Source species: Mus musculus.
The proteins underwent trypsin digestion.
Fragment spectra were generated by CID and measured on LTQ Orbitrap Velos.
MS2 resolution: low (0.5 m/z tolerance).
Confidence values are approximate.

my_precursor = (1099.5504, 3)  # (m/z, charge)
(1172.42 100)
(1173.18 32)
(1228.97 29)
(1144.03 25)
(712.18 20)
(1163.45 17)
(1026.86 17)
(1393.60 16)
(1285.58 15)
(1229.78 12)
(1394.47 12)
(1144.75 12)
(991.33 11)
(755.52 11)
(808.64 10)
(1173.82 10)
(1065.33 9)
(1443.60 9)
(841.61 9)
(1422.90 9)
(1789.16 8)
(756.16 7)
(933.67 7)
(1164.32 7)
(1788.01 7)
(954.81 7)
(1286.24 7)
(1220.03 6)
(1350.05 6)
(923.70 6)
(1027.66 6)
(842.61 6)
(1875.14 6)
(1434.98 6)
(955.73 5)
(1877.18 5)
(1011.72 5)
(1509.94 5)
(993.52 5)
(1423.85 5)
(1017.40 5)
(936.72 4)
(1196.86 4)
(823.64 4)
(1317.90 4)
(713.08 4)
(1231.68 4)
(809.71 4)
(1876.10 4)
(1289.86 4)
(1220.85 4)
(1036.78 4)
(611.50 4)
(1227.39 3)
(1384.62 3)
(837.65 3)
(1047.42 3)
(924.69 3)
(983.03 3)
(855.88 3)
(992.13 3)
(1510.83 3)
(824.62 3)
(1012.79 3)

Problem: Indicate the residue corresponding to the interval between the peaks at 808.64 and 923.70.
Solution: Difference 115.06, in line with aspartate (D) (residue mass 115.03).

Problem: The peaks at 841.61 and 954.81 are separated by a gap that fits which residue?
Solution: The spacing of 113.20 matches leucine or isoleucine (L/I), whose residue mass is 113.08.

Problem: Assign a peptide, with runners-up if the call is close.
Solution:
#1 ADIIVSELLGSFADNELSPEC[Carbamidomethyl]LDGAQHFLK[Label:13C(6)15N(2)]	firm

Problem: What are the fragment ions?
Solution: 808.64 y7+, 923.70 y8+, 1036.78 y9+, 1196.86 y10+, 1422.90 y12+, 712.18 y12++, 1509.94 y13+, 755.52 y13++, 933.67 y16++, 991.33 y17++, 1026.86 y18++, 1144.03 y20++, 1172.42 y21++, 1228.97 y22++, 1285.58 y23++, 1350.05 y24++, 1393.60 y25++, 841.61 b8+, 954.81 b9+, 1011.72 b10+, 1788.01 b17+, 1875.14 b18+, 1163.45 y21-H2O++, 823.64 b8-H2O+, 936.72 b9-H2O+, 809.71 y7+ 13C, 842.61 b8+ 13C, 924.69 y8+ 13C, 1012.79 b10+ 13C, 1423.85 y12+ 13C, 1510.83 y13+ 13C, 1789.16 b17+ 13C, 1876.10 b18+ 13C

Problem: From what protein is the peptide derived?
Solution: Protein arginine N-methyltransferase 5 (Prmt5, Q8CIG8), residues 429 to 458.

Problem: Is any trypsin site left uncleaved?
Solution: No missed cleavages.

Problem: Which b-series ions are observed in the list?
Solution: b8, b9, b10, b17 and b18.

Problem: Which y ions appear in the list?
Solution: y7, y8, y9, y10, y12, y13, y16, y17, y18, y20, y21, y22, y23, y24 and y25.